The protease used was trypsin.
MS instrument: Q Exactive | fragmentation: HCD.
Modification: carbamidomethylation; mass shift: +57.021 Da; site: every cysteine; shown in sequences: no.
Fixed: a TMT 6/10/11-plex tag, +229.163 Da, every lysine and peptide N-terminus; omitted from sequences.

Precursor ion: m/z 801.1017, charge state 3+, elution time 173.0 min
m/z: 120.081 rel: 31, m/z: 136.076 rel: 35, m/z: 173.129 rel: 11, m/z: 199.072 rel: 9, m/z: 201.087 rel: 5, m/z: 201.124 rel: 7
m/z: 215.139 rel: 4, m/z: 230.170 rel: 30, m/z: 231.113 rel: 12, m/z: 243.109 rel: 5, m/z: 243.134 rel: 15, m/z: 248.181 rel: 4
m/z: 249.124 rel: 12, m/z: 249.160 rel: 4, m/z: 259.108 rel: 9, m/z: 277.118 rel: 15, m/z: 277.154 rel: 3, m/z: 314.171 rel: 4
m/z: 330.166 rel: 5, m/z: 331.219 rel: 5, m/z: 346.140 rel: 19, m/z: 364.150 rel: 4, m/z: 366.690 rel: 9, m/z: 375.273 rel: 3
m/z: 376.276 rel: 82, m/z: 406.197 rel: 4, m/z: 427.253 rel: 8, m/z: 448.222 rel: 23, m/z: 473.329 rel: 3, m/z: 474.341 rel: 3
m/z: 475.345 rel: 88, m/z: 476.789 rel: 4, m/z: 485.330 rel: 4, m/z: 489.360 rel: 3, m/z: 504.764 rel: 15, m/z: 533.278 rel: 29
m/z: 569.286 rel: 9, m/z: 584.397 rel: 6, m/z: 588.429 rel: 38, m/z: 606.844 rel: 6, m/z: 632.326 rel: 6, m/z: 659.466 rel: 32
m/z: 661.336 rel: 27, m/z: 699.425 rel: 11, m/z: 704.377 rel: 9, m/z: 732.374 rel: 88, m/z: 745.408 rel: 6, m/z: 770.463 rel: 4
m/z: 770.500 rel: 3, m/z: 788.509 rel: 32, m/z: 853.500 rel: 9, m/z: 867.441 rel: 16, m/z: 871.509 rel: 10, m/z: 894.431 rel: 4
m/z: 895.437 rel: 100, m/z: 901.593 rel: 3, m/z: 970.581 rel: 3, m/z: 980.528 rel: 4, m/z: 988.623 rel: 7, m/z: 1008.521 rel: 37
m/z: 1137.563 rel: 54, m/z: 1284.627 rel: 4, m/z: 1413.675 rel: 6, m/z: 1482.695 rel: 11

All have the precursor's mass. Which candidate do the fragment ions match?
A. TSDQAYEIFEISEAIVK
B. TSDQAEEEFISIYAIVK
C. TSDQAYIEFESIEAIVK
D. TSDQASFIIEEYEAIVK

Answer: C
For the b and y ions, the match counts are 14 for A, 8 for B, 16 for C and 9 for D.

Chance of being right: 0.99
Peaks accounted for:
m/z 120.081: Imm-F
m/z 136.076: Imm-Y
m/z 173.129: internal SI-CO
m/z 201.087: internal EA
m/z 201.124: internal SI
m/z 215.139: internal IE-CO
m/z 230.170: intact tag
m/z 243.134: internal IE
m/z 249.124: internal EF-CO
m/z 249.160: internal YI-CO
m/z 259.108: internal EF-H2O
m/z 277.118: internal EF
m/z 277.154: internal YI
m/z 314.171: internal IEA
m/z 330.166: internal ESI
m/z 331.219: b1
m/z 346.140: internal FES-H2O
m/z 364.150: internal FES
m/z 376.276: y1
m/z 406.197: internal YIE
m/z 427.253: internal IEAI
m/z 475.345: y2
m/z 533.278: b3
m/z 588.429: y3
m/z 659.466: y4
m/z 661.336: b4
m/z 704.377: a5
m/z 732.374: b5
m/z 770.500: y5-H2O
m/z 788.509: y5
m/z 867.441: a6
m/z 895.437: b6
m/z 901.593: y6
m/z 980.528: a7
m/z 988.623: y7
m/z 1008.521: b7
m/z 1137.563: b8
m/z 1284.627: b9
m/z 1413.675: b10
m/z 1482.695: b11-H2O